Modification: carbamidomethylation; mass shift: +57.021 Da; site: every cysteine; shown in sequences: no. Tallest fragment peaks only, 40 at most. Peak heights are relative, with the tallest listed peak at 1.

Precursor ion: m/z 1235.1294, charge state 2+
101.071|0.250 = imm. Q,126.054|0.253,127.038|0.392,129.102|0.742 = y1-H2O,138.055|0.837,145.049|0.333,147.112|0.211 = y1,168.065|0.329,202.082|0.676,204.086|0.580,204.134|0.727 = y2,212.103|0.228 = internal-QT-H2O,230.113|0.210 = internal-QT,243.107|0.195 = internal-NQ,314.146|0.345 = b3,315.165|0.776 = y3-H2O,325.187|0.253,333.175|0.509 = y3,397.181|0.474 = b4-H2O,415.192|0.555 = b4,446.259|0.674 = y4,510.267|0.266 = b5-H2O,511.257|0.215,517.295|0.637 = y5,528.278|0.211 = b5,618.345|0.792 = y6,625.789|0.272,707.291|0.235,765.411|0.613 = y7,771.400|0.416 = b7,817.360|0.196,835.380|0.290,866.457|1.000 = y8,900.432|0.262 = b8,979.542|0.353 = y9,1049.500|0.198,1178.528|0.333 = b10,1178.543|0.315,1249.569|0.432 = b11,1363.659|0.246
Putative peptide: ANQTLKDEYDALQITFTALEGK
Match probability: 99%
Next best: -
Molecular formula: C109H173N27O38
Calculated mass: 2468.2435 Da
Error: +0.3 ppm
Cleavages seen: 16 of 21
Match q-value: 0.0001
Observed mass: 2468.244 Da
Order not shown by the fragments: A1-Q3, K6-D7, Y9-D10, L12-Q13

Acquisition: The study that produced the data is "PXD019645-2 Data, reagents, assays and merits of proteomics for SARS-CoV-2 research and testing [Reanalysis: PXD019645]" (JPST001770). Enzyme used for proteolysis: trypsin. Acquisition instrument: Orbitrap Fusion Lumos.